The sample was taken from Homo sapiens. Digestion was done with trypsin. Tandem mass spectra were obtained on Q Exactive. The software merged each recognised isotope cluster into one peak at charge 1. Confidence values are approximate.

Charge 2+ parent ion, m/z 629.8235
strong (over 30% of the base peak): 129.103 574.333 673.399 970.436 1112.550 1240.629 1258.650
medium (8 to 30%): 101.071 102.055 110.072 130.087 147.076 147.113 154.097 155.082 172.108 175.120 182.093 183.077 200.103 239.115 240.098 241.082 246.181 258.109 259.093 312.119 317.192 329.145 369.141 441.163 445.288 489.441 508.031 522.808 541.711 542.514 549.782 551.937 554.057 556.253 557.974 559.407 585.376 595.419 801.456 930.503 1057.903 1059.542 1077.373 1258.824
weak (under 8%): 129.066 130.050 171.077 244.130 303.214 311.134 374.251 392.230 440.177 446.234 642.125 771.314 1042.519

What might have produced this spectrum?
QAEEQVEAARK
Assignment confidence: firm, 99%

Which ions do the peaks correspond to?
- 101.071: a1
- 102.055: immonium E
- 129.103: y1-H2O
- 130.087: y1-NH3
- 147.113: y1
- 172.108: a2
- 182.093: b2-H2O
- 183.077: b2-NH3
- 200.103: b2
- 303.214: y2
- 311.134: b3-H2O
- 312.119: b3-NH3
- 329.145: b3
- 374.251: y3
- 392.230: y7-H2O 2+
- 440.177: b4-H2O
- 441.163: b4-NH3
- 445.288: y4
- 574.333: y5
- 673.399: y6
- 801.456: y7
- 930.503: y8
- 1042.519: y9-NH3
- 1059.542: y9

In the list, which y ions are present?
y1, y2, y3, y4, y5, y6, y7, y8 and y9.

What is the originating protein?
Helicase SRCAP (SRCAP, Q6ZRS2), residues 2334 to 2344.